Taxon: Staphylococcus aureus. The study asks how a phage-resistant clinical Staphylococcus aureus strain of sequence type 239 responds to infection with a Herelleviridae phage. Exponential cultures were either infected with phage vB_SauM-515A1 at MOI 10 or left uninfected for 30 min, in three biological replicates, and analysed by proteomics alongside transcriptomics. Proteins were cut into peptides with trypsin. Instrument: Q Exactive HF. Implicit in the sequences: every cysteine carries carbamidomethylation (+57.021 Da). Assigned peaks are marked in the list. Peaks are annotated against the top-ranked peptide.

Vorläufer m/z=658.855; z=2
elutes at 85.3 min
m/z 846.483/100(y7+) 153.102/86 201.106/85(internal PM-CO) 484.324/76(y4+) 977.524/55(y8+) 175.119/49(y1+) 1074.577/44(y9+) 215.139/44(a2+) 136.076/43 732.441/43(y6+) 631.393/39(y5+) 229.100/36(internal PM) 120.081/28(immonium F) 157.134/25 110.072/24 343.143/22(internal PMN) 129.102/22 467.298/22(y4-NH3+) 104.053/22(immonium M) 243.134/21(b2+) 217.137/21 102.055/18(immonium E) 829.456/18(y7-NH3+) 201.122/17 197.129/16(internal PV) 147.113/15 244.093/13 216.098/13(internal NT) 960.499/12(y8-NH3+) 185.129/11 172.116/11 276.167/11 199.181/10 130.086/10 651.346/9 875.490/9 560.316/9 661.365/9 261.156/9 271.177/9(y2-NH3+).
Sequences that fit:
1. LEPMNTFPVIR 0.99
Modifications: none
Chemical formula: C60H97N15O16S
Share of listed intensity explained: 68%
Bond coverage: 7 of 10
Order taken from the database: L1-E2, P8-I10